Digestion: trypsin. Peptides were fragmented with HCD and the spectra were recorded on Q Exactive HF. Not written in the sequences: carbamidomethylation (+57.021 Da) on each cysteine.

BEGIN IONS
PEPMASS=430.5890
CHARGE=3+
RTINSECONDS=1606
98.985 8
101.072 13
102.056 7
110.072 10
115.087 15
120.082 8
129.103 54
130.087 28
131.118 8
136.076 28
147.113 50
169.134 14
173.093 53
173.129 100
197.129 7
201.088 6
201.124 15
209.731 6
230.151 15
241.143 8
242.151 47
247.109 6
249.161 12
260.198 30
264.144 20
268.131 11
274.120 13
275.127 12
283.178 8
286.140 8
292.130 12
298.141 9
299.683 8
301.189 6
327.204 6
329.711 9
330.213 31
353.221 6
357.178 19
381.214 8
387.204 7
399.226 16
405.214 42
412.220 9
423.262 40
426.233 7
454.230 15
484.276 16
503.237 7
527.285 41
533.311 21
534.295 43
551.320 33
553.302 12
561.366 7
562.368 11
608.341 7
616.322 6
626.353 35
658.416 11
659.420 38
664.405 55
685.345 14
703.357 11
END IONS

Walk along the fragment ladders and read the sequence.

The precursor sits at m/z 430.5890 with charge 3+, so the neutral mass is 1288.745 Da.

y ladder from the C-terminus, baseline water + proton = 19.018:
y1 147.113: +128.095 = K
y2 260.198: +113.085 = L/I
y3 423.262: +163.064 = Y
y4 551.320: +128.058 = Q
y5 664.405: +113.085 = L/I
Subtracting the last y ion from MH+: 625.35 = residues left unassigned

b ions in order from the N-terminus, measured from a proton (1.007):
b2 230.151: +229.144 = a gap that may be K + T (this step gives no order)
b3 301.189: +71.038 = A
b5 527.285: +226.096 = a gap that may be E + P (this step gives no order)
b6 626.353: +99.068 = V

Result: <gap 229.144>A<gap 226.096>VLQYLK, incomplete where a mass is shown. I and L are not distinguished.

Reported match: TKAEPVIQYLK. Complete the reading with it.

- TK: calculated 229.143, observed 229.144
- EP: calculated 226.095, observed 226.096
Total: 1288.739 Da calculated, 1288.745 Da from the precursor.

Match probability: 99%
Fragment annotation: 664.405 y5, 129.103 y1-18, 147.113 y1, 534.295 y4-17, 405.214 internal IQY, 527.285 b5, 423.262 y3, 626.353 b6, 551.320 y4, 260.198 y2, 136.076 imm(Y), 130.087 y1-17, 533.311 y4-18, 264.144 b5^2, 230.151 b2, 101.072 imm(Q), 298.141 internal AEP, 412.220 b4-18, 283.178 b3-18, 608.341 b6-18, 102.056 imm(E), 301.189 b3